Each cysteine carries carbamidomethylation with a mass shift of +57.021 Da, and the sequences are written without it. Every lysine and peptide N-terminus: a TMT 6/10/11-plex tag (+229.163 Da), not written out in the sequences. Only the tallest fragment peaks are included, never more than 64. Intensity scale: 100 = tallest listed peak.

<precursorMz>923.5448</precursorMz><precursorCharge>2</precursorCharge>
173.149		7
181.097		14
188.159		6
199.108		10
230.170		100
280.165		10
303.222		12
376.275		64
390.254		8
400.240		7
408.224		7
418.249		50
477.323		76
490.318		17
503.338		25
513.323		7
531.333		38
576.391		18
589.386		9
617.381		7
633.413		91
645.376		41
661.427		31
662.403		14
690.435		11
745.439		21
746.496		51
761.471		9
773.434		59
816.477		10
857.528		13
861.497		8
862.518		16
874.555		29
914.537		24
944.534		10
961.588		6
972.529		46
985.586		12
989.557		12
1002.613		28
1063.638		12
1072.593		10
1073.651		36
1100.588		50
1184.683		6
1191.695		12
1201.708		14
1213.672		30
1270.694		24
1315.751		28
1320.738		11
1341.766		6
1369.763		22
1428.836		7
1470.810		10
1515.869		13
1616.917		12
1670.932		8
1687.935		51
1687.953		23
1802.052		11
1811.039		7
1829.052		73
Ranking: {"TSINQAQQLGVTK": 0.99}
Formula: C74[13C]8H142N20[15N]2O25
Theoretical neutral mass: 1845.0726 Da
Matched intensity: 73%
Backbone bonds with an ion: 12 of 12
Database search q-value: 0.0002
Protein: Uroporphyrinogen decarboxylase (hemE, P67419)
Taxon: Staphylococcus aureus
Measured neutral mass: 1845.075 Da
Residues whose order the peaks leave open: none
Peak annotations: intact tag (230.170), a1 (303.222), y1 (376.275), a2 (390.254), b2-H2O (400.240), b2 (418.249), y2 (477.323), a3 (503.338), b3-H2O (513.323), b3 (531.333), y3 (576.391), a4 (617.381), y4 (633.413), b4 (645.376), a5 (745.439), y5 (746.496), b5 (773.434), y6-NH3 (857.528), y6 (874.555), precursor-H2O++ (914.537), a7 (944.534), b7 (972.529), y7-NH3 (985.586), y7 (1002.613), a8 (1072.593), y8 (1073.651), b8 (1100.588), y9-NH3 (1184.683), y9 (1201.708), b9 (1213.672), b10 (1270.694), y10 (1315.751), a11 (1341.766), b11 (1369.763), y11 (1428.836), b12 (1470.810), y12 (1515.869)

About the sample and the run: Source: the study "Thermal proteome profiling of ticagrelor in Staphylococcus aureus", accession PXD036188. Species sampled: Staphylococcus aureus. Conditions of this sample: tmt mix: ticagrelor doses and temperatures (2D thermal proteome profiling). The enzyme used for digestion was trypsin. Instrument | Q Exactive.